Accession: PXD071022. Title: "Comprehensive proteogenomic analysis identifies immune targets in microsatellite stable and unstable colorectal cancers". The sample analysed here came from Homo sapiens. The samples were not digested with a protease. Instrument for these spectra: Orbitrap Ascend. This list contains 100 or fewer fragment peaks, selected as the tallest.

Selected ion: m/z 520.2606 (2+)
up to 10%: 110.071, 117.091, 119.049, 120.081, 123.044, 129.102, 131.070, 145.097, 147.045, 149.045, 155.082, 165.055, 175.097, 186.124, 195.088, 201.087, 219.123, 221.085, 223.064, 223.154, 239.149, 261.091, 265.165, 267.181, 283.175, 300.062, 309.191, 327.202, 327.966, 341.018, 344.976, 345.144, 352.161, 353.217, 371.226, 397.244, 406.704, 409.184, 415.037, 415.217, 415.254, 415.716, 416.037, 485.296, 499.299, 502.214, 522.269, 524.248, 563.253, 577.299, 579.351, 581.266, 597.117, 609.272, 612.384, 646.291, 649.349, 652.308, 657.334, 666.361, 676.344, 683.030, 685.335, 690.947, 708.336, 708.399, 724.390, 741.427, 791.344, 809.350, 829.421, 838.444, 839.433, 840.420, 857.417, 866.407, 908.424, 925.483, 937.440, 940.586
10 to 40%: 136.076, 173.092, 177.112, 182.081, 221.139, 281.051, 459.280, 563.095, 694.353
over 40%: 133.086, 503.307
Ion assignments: 136.076 [Y immonium], 173.092 [a2], 201.087 [b2], 579.351 [y5], 646.291 [b6], 708.399 [y6], 791.344 [b7-18], 809.350 [b7], 839.433 [y7], 908.424 [b8]
Proposed peptides:
1. AEMEGKYVI, good
Chemical formula: C46H74N10O15S
Calculated mass: 1038.5056 Da
Mass error: +1.0 ppm
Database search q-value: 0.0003
Protein's organism: Homo sapiens
Measured neutral mass: 1038.507 Da
Order not shown by the fragments: A1-E2, G5-K6